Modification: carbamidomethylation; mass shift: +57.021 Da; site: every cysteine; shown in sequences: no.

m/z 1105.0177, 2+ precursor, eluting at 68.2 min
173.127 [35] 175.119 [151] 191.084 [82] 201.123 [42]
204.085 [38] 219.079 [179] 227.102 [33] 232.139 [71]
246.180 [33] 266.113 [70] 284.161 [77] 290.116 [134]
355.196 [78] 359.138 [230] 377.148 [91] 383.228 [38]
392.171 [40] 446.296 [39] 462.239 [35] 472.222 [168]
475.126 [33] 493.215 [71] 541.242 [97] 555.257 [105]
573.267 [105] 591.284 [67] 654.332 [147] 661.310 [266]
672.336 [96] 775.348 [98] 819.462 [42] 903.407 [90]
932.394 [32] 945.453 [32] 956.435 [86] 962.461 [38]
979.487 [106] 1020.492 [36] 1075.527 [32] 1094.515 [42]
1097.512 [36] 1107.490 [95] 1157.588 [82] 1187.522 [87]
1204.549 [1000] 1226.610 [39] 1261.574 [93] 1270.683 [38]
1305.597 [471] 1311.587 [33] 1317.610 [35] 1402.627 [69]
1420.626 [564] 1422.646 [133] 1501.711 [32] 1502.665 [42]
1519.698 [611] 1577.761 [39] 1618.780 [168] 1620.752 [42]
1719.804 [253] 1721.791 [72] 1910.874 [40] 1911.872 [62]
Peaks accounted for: int. SI-CO = 173.127; y1 = 175.119; a2 = 191.084; int. SI = 201.123; b2 = 219.079; y2 = 232.139; b3 = 290.116; b4-H2O = 359.138; b4 = 377.148; y3 = 392.171; b5-H2O = 472.222; y4 = 493.215; b6-H2O = 573.267; b6 = 591.284; y6 = 661.310; b7-H2O = 672.336; y7 = 775.348; y8 = 903.407; y10 = 1107.490; y11-NH3 = 1187.522; y11 = 1204.549; y12 = 1305.597; y13-H2O = 1402.627; y13 = 1420.626; y14-NH3 = 1502.665; y14 = 1519.698; y16 = 1719.804
Candidate peptides:
1. SMASITVVDTPGFQNPATCGR 0.99
Theoretical neutral mass: 2208.0303 Da; Matched intensity: 70%; Taxon: Dreissena polymorpha; Order taken from the database: S1-M2, G12-F13, P16-A17

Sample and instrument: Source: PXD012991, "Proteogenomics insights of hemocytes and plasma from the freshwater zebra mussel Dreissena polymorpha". This one is from Dreissena polymorpha. Proteolytic enzyme: trypsin. The mass spectrometer was Q Exactive.